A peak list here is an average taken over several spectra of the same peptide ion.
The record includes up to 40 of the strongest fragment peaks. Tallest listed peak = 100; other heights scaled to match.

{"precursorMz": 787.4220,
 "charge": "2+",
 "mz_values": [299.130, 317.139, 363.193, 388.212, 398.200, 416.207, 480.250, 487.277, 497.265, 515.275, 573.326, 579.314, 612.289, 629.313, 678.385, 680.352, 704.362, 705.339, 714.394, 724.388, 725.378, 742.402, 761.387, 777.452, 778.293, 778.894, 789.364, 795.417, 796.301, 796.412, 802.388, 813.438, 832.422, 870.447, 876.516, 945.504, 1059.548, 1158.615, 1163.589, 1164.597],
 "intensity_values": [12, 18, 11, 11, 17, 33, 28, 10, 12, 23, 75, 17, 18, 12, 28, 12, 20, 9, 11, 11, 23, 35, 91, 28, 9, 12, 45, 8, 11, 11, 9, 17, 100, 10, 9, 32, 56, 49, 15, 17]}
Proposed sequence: GSTAVVNLAGMPISTR
P(correct): 0.99
Other possibilities: nothing close
Modified residues: none; Molecular formula: C66H116N20O22S; Calculated mass: 1572.8294 Da; Matched intensity: 76%; Cleavages seen: 9 of 15; Order not shown by the fragments: G1-A4, P12-I13, S14-R16
Annotation: 363.193 = y3; 573.326 = y5; 704.362 = y6; 761.387 = y7; 832.422 = y8; 945.504 = y9; 1059.548 = y10; 1158.615 = y11; 317.139 = b4; 416.207 = b5; 515.275 = b6; 629.313 = b7; 742.402 = b8; 813.438 = b9; 870.447 = b10; 299.130 = b4-H2O; 398.200 = b5-H2O; 497.265 = b6-H2O; 612.289 = b7-NH3; 724.388 = b8-H2O; 725.378 = b8-NH3; 795.417 = b9-H2O; 796.412 = b9-NH3; 388.212 = a5; 487.277 = a6; 714.394 = a8; 778.894 = parent-NH3^2+

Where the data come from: The biological material was derived from Zea mays. The fragmentation method was CID.